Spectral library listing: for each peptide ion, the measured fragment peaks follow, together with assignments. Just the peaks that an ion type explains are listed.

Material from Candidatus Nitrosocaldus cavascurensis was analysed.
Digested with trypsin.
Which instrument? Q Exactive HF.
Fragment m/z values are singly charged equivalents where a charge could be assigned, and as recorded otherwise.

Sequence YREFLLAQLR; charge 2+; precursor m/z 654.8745
136.076 2 immonium Y
175.119 4 y1+
303.144 2 b2-NH3+
320.172 1 b2+
600.381 1 y5+
713.465 1 y6+
860.536 2 y7+
893.486 1 b7+
989.578 4 y8+
1021.542 2 b8+
1308.740 100 prec+
Match confidence: almost certain, 99%

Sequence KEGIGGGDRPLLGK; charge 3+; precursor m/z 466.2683
101.108 9 a1+
129.102 100 y1-H2O+
130.086 18 y1-NH3+
147.112 25 y1+
186.123 8 y2-H2O+
187.107 9 y2-NH3+
204.134 17 y2+
240.133 16 b2-H2O+
540.792 10 b11++
541.817 8 y11++
912.527 7 y9+
969.544 60 y10+
1139.647 40 y12+
1250.682 35 b13+
1268.692 37 y13+
1396.791 59 prec+
Match confidence: almost certain, 99%

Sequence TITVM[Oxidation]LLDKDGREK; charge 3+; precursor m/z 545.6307
129.102 9 y1-H2O+
147.113 4 y1+
173.129 11 TV-CO internal
183.113 2 TV-H2O internal
187.144 100 a2+
201.123 5 TV internal
215.139 16 b2+
261.126 2 M[Oxidation]L internal
348.159 7 TVM[Oxidation] internal
366.704 2 y6++
397.245 2 b4-H2O+
461.243 3 ITVM[Oxidation] internal
489.278 9 y4+
604.304 6 y5+
732.401 10 y6+
847.427 14 y7+
960.508 10 y8+
1073.592 6 y9+
1156.632 14 y10-CH4SO+
1202.620 4 y10-H2O+
1220.631 22 y10+
1255.701 5 y11-CH4SO+
1319.699 9 y11+
1356.746 55 y12-CH4SO+
1402.730 7 y12-H2O+
1420.745 70 y12+
Match confidence: almost certain, 99%

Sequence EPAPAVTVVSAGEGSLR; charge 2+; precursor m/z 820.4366
141.102 4 PA-CO internal
169.097 16 PA internal
175.119 6 y1+
199.108 5 a2+
201.123 3 VT internal
209.092 4 b2-H2O+
227.103 4 b2+
240.134 6 APA internal
268.165 11 PAV internal
280.128 2 b3-H2O+
298.140 3 b3+
339.202 2 APAV internal
369.213 5 PAVT internal
377.182 21 b4-H2O+
432.255 10 y4+
448.219 39 b5-H2O+
468.282 5 PAVTV internal
537.302 3 a6+
547.286 5 b6-H2O+
565.296 2 b6+
618.320 8 y6+
648.336 4 b7-H2O+
689.359 12 y7+
776.388 41 y8+
875.458 51 y9+
974.526 34 y10+
1075.574 100 y11+
1174.642 33 y12+
1245.673 11 y13+
1342.733 47 y14+
1413.761 6 y15+
Match confidence: almost certain, 99%